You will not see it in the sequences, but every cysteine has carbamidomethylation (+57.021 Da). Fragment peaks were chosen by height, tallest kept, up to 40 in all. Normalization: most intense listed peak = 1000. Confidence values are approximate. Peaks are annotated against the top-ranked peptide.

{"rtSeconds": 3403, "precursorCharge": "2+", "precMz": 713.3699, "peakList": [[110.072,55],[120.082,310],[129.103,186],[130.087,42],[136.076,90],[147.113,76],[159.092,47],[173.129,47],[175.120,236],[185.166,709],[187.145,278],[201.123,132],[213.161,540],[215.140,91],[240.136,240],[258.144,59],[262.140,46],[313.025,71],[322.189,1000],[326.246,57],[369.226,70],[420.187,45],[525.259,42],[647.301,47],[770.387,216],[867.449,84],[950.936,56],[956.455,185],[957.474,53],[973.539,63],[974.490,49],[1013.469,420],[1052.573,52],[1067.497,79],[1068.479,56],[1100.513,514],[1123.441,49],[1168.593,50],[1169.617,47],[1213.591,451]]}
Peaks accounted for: 322.19 [y2] | 185.17 [a2] | 213.16 [b2] | 1100.51 [y10] | 1213.59 [y11] | 1013.47 [y9] | 120.08 [immonium F] | 240.14 [int. LSG-H2O] | 175.12 [y1] | 770.39 [y6] | 956.46 [y8] | 201.12 [int. LS] | 136.08 [immonium Y] | 258.14 [int. LSG] | 326.25 [b3] | 173.13 [int. LS-CO] | 420.19 [y3-NH3]
Match: LVLSGGEGYIDFR (65%); alternatively LVISGGEGYIDFR (25%)
I/L variants: identical fragment masses.
Observed mass: 1424.725 Da

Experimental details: The sample was taken from Homo sapiens. Fragmentation = HCD.